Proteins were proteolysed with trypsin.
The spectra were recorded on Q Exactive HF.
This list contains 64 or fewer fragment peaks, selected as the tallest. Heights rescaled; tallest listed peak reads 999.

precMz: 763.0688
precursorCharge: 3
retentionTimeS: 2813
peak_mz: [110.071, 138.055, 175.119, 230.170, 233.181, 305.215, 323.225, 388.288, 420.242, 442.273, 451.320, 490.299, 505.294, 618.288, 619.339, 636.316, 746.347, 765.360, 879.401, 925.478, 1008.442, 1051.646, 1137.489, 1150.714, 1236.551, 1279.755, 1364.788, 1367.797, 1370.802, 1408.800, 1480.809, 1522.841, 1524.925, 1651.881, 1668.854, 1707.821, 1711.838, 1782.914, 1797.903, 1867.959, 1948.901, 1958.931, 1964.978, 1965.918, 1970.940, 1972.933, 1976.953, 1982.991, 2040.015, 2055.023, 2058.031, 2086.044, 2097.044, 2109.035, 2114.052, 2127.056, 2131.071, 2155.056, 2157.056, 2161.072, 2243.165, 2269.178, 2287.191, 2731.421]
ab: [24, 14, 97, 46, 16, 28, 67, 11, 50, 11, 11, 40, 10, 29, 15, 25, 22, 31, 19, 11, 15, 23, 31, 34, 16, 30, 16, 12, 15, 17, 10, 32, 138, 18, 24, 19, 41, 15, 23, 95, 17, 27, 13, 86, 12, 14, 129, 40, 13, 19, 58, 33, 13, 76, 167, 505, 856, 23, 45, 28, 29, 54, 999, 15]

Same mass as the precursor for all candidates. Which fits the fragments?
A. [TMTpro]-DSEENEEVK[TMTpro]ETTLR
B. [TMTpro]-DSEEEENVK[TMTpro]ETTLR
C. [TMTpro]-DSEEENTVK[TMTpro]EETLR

Answer: A, [TMTpro]-DSEENEEVK[TMTpro]ETTLR. For the b and y ions, the match counts are 19 for A, 15 for B and 9 for C.

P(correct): 0.99
Peaks accounted for: y1 at 175.119, y4 at 490.299, y5 at 619.339, y6 at 1051.646, y7 at 1150.714, y8 at 1279.755, y9 at 1408.800, y10 at 1522.841, y11 at 1651.881, y13 at 1867.959, b1 at 420.242, b3 at 636.316, b4 at 765.360, b5 at 879.401, b6 at 1008.442, b7 at 1137.489, b8 at 1236.551, b9 at 1668.854, b10 at 1797.903, y13-H2O++ at 925.478, precursor at 2287.191, tag ion at 305.215